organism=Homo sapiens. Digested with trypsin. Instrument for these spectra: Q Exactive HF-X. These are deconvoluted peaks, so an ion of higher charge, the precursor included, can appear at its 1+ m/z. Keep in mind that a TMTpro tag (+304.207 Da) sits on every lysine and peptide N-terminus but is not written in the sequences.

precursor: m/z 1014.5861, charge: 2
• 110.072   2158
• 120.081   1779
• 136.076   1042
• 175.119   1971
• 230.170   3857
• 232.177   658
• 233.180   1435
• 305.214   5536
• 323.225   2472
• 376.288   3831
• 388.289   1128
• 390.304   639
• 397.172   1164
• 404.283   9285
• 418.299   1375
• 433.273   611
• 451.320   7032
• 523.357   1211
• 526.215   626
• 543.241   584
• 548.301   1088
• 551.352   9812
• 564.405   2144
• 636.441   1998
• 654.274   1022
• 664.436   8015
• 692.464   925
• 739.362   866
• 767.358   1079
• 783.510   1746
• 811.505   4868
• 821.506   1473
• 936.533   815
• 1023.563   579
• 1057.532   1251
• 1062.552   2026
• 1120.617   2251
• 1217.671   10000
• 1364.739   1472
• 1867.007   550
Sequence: VFIFPPSDEQLK
Estimated probability: 99%
Calculated monoisotopic mass: 2027.1589 Da
Intensity explained: 76%
Backbone bonds with an ion: 11 of 11
Peptide ends: one end was not made by the enzyme
Order not shown by the fragments: none
Fragment assignments: y1 451.320; y2 564.405; y3 692.464; y4 821.506; y5 936.533; y6 1023.563; y7 1120.617; y8 1217.671; y9 1364.739; b1 404.283; b2 551.352; b3 664.436; b4 811.505; a1 376.288; a2 523.357; a3 636.441; a4 783.510; int(PPSD) 397.172; int(PPSDE) 526.215; int(PPSDEQ) 654.274; imm F 120.081; cleaved tag 305.214